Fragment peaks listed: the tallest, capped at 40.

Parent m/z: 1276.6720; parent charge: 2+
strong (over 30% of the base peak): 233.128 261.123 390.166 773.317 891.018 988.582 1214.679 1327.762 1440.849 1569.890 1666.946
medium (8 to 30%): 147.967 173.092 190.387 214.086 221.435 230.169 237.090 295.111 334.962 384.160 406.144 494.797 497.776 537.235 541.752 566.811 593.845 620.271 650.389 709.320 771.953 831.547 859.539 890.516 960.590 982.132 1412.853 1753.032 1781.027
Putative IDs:
1. (tmt)-TNGK(tmt)EPELLEPIPYEFM(ox)A (0.99)
Modified residues: a TMT 6/10/11-plex tag on the N-terminus, a TMT 6/10/11-plex tag on K4 and oxidation on M17
Formula: C111[13C]8H184N22[15N]2O35S
Theoretical neutral mass: 2551.3286 Da
Mass error: +0.3 ppm
Share of listed intensity explained: 77%
Cleavages seen: 10 of 17
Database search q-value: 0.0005
Measured neutral mass: 2551.329 Da
Peak annotations:
m/z 1327.762: b8
m/z 1569.890: b10
m/z 1214.679: b7
m/z 988.582: b5
m/z 390.166: int PYE
m/z 1440.849: b9
m/z 1666.946: b11
m/z 261.123: int PY
m/z 233.128: int PY-CO
m/z 773.317: y6
m/z 537.235: int PYEF
m/z 230.169: cleaved tag
m/z 295.111: int FM(ox)
m/z 859.539: b4
m/z 237.090: y2
m/z 960.590: a5
m/z 384.160: y3
m/z 890.516: b12++
m/z 831.547: a4
m/z 1412.853: a9
m/z 709.320: y6-CH4SO
m/z 173.092: y2-CH4SO

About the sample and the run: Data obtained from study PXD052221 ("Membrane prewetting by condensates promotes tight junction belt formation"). The sample is from Canis lupus familiaris. Conditions of this sample: strain: MDCK-II. Digestion: trypsin. The spectra were recorded on Orbitrap Fusion Lumos.